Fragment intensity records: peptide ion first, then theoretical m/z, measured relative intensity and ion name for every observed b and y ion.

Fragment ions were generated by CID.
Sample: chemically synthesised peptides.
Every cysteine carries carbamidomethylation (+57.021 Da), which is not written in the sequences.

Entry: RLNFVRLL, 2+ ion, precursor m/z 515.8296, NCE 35
-----
245.186;11 y2
270.192;3 b2
315.690;4 b5++
384.235;22 b3
393.740;100 b6++
401.287;7 y3
437.779;1 y7++
450.282;30 b7++
500.355;9 y4
531.304;30 b4
630.372;32 b5
647.424;19 y5
761.467;26 y6
786.473;4 b6
874.551;25 y7
899.557;3 b7
-----

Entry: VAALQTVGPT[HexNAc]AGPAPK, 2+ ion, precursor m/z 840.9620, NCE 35
-----
242.150;2 b3
244.166;5 y2
315.203;1 y3
355.234;6 b4
412.255;9 y4
469.277;18 y5
471.251;1 y8++
483.293;17 b5
540.314;5 y6
549.295;1 y10++
584.340;15 b6
663.849;5 y12++
683.409;89 b7
720.391;3 y13++
740.430;49 b8
941.494;23 y8
998.515;100 y9
1097.584;15 y10
1141.610;1 b10
1198.631;14 y11
1212.647;1 b11
1326.690;4 y12
1437.758;4 b14
-----

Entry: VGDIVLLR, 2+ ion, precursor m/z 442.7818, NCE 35
-----
157.097;8 b2
175.119;7 y1
272.124;24 b3
288.203;20 y2
364.737;2 y6++
385.208;43 b4
401.287;55 y3
484.277;29 b5
500.355;100 y4
597.361;11 b6
613.440;19 y5
710.445;8 b7
728.466;32 y6
785.488;21 y7
-----

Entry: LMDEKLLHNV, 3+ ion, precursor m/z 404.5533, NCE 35
-----
232.129;3 y2
245.132;8 b2
298.182;4 y5++
360.159;13 b3
362.229;3 y6++
365.694;3 b6++
369.188;4 y3
426.751;41 y7++
482.272;4 y4
484.264;100 y8++
490.765;5 b8++
547.787;5 b9++
549.784;92 y9++
595.356;4 y5
617.296;1 b5
-----

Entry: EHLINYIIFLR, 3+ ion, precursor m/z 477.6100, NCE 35
-----
175.119;2 y1
218.139;1 y3++
274.681;16 y4++
288.203;5 y2
331.223;7 y5++
385.695;13 b6++
412.755;2 y6++
435.271;34 y3
442.237;63 b7++
498.779;14 b8++
548.355;100 y4
572.313;4 b9++
607.320;2 b5
628.856;2 b10++
661.440;5 y5
770.383;37 b6
883.467;12 b7
-----